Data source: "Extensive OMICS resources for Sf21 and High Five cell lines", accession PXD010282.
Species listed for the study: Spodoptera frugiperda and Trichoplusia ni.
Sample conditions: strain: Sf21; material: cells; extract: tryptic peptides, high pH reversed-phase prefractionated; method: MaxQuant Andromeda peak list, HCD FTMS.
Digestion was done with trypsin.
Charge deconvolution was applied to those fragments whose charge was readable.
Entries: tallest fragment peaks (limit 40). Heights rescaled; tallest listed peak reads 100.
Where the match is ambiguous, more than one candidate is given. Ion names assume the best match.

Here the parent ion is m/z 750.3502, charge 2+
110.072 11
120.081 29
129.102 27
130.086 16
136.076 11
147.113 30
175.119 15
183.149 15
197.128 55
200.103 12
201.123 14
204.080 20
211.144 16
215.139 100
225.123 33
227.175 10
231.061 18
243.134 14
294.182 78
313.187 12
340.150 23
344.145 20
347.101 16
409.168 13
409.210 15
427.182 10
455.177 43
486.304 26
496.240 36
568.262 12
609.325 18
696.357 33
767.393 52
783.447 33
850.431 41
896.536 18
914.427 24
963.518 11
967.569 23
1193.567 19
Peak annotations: 215.139 a2, 294.182 y2, 767.393 y7, 455.177 b4-H2O, 850.431 y8-CH4SO, 496.240 y4, 225.123 b2-H2O, 696.357 y6, 147.113 y1, 120.081 imm F, 129.102 y1-H2O, 914.427 y8, 340.150 b3-H2O, 344.145 LDD internal, 1193.567 y11-CH4SO, 609.325 y5, 231.061 DD internal, 130.086 y1-NH3, 409.210 y3, 243.134 b2, 201.123 SL internal, 568.262 b5-H2O, 963.518 y9-CH4SO
Best candidate: ELDDLM[Oxidation]ASLSDFK, secure
Elemental formula: C64H102N14O25S
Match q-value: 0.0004
Precursor neutral mass: 1498.686 Da
Residues the ladder does not order: E1-L2, D3-L5